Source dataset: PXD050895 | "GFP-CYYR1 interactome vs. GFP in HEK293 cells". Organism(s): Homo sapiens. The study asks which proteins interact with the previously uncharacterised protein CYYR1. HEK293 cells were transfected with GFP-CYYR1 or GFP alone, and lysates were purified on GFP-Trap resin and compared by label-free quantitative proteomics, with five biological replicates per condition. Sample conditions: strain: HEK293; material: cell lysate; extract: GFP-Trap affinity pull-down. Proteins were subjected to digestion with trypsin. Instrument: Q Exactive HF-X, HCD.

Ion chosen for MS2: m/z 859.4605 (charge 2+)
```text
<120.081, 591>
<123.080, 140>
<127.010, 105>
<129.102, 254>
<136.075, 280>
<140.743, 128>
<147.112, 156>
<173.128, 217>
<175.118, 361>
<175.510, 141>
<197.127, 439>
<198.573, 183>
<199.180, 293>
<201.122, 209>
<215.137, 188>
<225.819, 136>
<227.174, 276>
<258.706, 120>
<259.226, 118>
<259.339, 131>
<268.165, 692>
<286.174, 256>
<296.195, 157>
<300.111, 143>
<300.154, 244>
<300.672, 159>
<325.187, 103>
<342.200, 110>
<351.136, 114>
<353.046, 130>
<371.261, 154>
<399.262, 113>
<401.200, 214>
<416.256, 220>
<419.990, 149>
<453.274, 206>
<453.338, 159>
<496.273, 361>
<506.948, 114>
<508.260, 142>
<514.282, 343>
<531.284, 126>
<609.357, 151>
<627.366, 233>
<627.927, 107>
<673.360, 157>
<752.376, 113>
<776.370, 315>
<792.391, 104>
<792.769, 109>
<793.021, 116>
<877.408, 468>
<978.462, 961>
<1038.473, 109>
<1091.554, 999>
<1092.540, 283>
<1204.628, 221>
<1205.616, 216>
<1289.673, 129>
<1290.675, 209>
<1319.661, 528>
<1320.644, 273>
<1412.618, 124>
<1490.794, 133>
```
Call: LTAIDILTTCAADIQR
Est. probability: 99%
PTMs: none
Monoisotopic mass: 1716.9080 Da
Share of listed intensity explained: 56%
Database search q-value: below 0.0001
Protein match: U5 small nuclear ribonucleoprotein 200 kDa helicase (SNRNP200, O75643)
Residues: 1571-1586
Species: Homo sapiens
Measured neutral mass: 1716.906 Da
Ion assignments: 175.118 -> y1; 197.127 -> b2-H2O; 199.180 -> internal-IL-CO; 215.137 -> b2; 227.174 -> internal-IL; 268.165 -> b3-H2O; 286.174 -> b3; 300.154 -> internal-AID; 342.200 -> internal-IDI; 371.261 -> a4; 399.262 -> b4; 401.200 -> internal-TAID; 416.256 -> y3; 496.273 -> b5-H2O; 514.282 -> b5; 531.284 -> y4; 609.357 -> b6-H2O; 627.366 -> b6; 673.360 -> y6; 776.370 -> y7; 877.408 -> y8; 978.462 -> y9; 1091.554 -> y10; 1204.628 -> y11; 1319.661 -> y12